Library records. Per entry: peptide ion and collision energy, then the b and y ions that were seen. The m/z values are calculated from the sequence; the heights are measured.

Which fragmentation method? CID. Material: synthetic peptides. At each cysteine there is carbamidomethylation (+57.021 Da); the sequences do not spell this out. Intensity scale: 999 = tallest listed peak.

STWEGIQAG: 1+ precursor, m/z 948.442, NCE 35
445.241 20 y5
504.209 30 b4
561.230 60 b5
574.283 70 y6
674.314 490 b6
760.362 140 y7
802.373 310 b7
873.410 999 b8

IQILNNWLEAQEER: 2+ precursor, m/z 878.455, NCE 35
304.162 122 y2
355.234 211 b3
433.204 278 y3
437.717 33 y7^2+
468.318 100 b4
561.263 366 y4
582.361 89 b5
587.778 33 y9^2+
632.300 999 y5
644.799 33 y10^2+
696.404 111 b6
701.341 44 y11^2+
757.884 433 y12^2+
761.342 888 y6
821.913 233 y13^2+
874.427 89 y7
882.483 22 b7
995.567 144 b8
1060.506 366 y8
1124.610 222 b9
1174.549 411 y9
1195.647 166 b10
1288.592 721 y10
1323.706 166 b11
1401.676 422 y11
1452.748 100 b12
1514.760 278 y12
1581.791 78 b13

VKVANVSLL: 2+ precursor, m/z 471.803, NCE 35
199.642 32 b4^2+
228.171 387 b2
245.186 370 y2
327.239 145 b3
332.218 435 y3
349.713 48 b7^2+
398.276 725 b4
406.255 951 b8^2+
422.269 81 y8^2+
431.286 354 y4
512.319 290 b5
545.329 306 y5
611.388 741 b6
616.366 64 y6
698.420 354 b7
715.435 419 y7
811.504 999 b8

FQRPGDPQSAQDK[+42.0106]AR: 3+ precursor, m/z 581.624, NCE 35
175.119 10 y1
246.156 40 y2
276.134 50 b2
330.177 40 y5^2+
351.172 50 b6^2+
365.696 50 y6^2+
399.698 20 b7^2+
409.212 80 y7^2+
416.262 90 y3
432.235 130 b3
463.728 390 b8^2+
473.241 40 y8^2+
507.244 410 b9^2+
521.767 999 y9^2+
529.288 60 b4
531.289 240 y4
542.762 340 b10^2+
606.791 190 b11^2+
607.792 30 y11^2+
656.318 180 y12^2+
659.347 330 y5
664.305 80 b12^2+
701.337 599 b6
730.384 180 y6
734.369 230 y13^2+
749.358 80 b13^2+
784.876 40 b14^2+
798.389 70 b7
817.416 290 y7
926.448 70 b8
945.475 30 y8
1013.480 40 b9
1042.528 20 y9
1084.517 20 b10

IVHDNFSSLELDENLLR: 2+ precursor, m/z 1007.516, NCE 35
350.219 40 b3
401.287 10 y3
465.246 40 b4
515.330 60 y4
579.289 40 b5
644.373 210 y5
726.357 130 b6
759.400 130 y6
813.389 50 b7
863.918 20 b15^2+
872.484 180 y7
900.421 40 b8
901.439 999 y15^2+
950.974 70 y16^2+
1001.526 20 y8
1013.505 20 b9
1114.610 110 y9
1142.548 120 b10
1201.642 170 y10
1255.632 70 b11
1288.674 370 y11
1370.659 100 b12
1435.743 130 y12
1499.701 40 b13
1549.786 160 y13
1613.744 10 b14
1664.813 160 y14
1726.828 20 b15
1801.871 20 y15
1839.912 40 b16

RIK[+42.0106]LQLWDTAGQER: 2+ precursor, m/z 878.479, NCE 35
440.298 20 b3
489.242 10 y4
553.382 20 b4
560.279 30 y5
598.843 10 b9^2+
602.291 10 y10^2+
661.326 849 y6
662.872 10 b11^2+
681.441 50 b5
776.353 60 y7
791.423 10 b13^2+
794.525 80 b6
962.433 40 y8
980.604 100 b7
1075.517 30 y9
1095.631 999 b8
1196.679 40 b9
1203.575 30 y10
1267.716 70 b10
1316.659 40 y11
1324.737 40 b11
1452.796 30 b12
1486.765 30 y12
1581.838 120 b13
1599.849 40 y13

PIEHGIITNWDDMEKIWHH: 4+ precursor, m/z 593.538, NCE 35
211.144 30 b2
239.126 50 b4^2+
240.111 30 y3^2+
267.637 50 b5^2+
283.817 10 y6^3+
293.136 20 y2
324.179 170 b6^2+
340.187 10 b3
360.701 50 y5^2+
365.840 10 y8^3+
380.721 110 b7^2+
404.182 20 y9^3+
425.222 10 y6^2+
431.245 80 b8^2+
466.208 40 y10^3+
477.246 70 b4
479.215 160 y3
488.267 70 b9^2+
490.742 140 y7^2+
504.223 40 y11^3+
534.267 190 b5
537.905 180 y12^3+
548.256 210 y8^2+
575.600 170 y13^3+
581.306 70 b10^2+
605.769 150 y9^2+
613.294 30 y14^3+
631.645 20 b16^3+
632.302 30 y15^3+
638.820 140 b11^2+
647.351 380 b6
677.988 80 y16^3+
693.672 20 b17^3+
696.333 110 b12^2+
698.809 500 y10^2+
720.394 50 y5
721.002 90 y17^3+
739.358 350 b18^3+
755.830 589 y11^2+
758.697 110 y18^3+
760.435 200 b7
761.853 130 b13^2+
806.354 999 y12^2+
826.375 60 b14^2+
849.437 20 y6
861.483 30 b8
862.896 629 y13^2+
890.422 60 b15^2+
919.438 30 y14^2+
946.964 30 b16^2+
947.949 40 y15^2+
975.526 60 b9
1040.004 20 b17^2+
1095.504 10 y8

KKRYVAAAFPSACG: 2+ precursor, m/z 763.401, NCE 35
236.070 30 y2
307.107 40 y3
394.139 10 y4
413.298 10 b3
491.192 629 y5
518.309 30 b9^2+
566.835 70 b10^2+
576.362 10 b4
610.351 40 b11^2+
638.260 280 y6
645.870 330 b12^2+
675.430 80 b5
699.353 120 y13^2+
709.297 80 y7
725.885 430 b13^2+
746.467 110 b6
780.334 10 y8
817.504 130 b7
851.372 30 y9
888.541 320 b8
1035.610 999 b9
1219.695 20 b11
1269.604 30 y12
1290.732 80 b12
1397.699 20 y13

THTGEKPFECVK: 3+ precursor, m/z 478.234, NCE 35
239.114 330 b2
340.162 50 b3
390.191 320 y6^2+
406.212 20 y3
454.239 40 y7^2+
526.226 60 b5
535.254 40 y4
547.271 300 y9^2+
594.261 20 b10^2+
597.795 999 y10^2+
643.795 80 b11^2+
654.321 60 b6
682.323 50 y5
779.376 160 y6
907.471 10 y7